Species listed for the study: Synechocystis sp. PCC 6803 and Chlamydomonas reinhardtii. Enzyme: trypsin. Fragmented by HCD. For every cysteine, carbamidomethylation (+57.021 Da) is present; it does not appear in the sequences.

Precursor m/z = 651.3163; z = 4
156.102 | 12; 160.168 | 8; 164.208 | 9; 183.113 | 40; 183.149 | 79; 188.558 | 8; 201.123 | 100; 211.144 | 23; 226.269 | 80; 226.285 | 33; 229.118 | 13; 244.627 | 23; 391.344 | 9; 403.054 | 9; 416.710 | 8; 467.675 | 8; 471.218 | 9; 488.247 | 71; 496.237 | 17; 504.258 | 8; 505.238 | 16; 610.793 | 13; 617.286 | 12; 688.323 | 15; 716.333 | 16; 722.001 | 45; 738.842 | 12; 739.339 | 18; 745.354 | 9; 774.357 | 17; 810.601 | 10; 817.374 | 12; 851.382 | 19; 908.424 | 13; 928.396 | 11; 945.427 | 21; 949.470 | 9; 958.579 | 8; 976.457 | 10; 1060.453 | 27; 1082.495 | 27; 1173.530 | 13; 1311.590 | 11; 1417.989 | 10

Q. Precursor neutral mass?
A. (m/z − 1.00728) × 4 = 2601.236 Da.

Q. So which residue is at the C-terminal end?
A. R = arginine.

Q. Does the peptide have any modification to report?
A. Modifications to report: none.

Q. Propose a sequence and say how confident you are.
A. EVPIPDHLDIYHLDQEAEPSER
Confidence: 0.99

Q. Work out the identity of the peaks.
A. 183.149 [int(PI-28)], 201.123 [a2], 211.144 [int(PI)], 229.118 [b2], 244.627 [y4^2], 471.218 [y4-17], 488.247 [y4], 617.286 [y5], 688.323 [y6], 722.001 [y18^3], 817.374 [y7], 851.382 [y14^2], 928.396 [y8-17], 945.427 [y8], 976.457 [y16^2], 1060.453 [y9], 1082.495 [y18^2], 1173.530 [y10]

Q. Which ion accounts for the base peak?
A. m/z 201.123 = a2; the first 2 residues (EV), charge 1+, minus CO.

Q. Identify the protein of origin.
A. ABC transporter domain-containing protein (CHLRE_11g467781v5, A0A2K3D802, Chlamydomonas reinhardtii), residues 116 to 137.